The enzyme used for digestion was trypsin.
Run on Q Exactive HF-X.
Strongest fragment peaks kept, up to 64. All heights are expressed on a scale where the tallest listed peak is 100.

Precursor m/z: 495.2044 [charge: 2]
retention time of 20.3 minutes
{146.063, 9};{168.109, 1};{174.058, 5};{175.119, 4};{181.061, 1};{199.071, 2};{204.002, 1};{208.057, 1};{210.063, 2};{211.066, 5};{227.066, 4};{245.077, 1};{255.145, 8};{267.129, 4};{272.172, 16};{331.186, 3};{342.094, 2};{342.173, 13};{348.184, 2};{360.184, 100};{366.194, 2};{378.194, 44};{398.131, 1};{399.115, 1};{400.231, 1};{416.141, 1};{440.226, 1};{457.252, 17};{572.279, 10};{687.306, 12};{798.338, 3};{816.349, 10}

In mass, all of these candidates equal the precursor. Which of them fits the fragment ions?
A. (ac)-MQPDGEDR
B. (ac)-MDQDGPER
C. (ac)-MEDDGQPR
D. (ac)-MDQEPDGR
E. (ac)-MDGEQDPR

Option: C; peptide: (ac)-MEDDGQPR. Count of matched b and y ions: 3 for A, 3 for B, 8 for C, 3 for D and 4 for E.

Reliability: confident
Fragment assignments: [(146.063, "a1"), (174.058, "b1"), (175.119, "y1"), (255.145, "y2-NH3"), (272.172, "y2"), (400.231, "y3"), (416.141, "int. DDGQ"), (440.226, "y4-NH3"), (457.252, "y4"), (572.279, "y5"), (687.306, "y6"), (798.338, "y7-H2O"), (816.349, "y7")]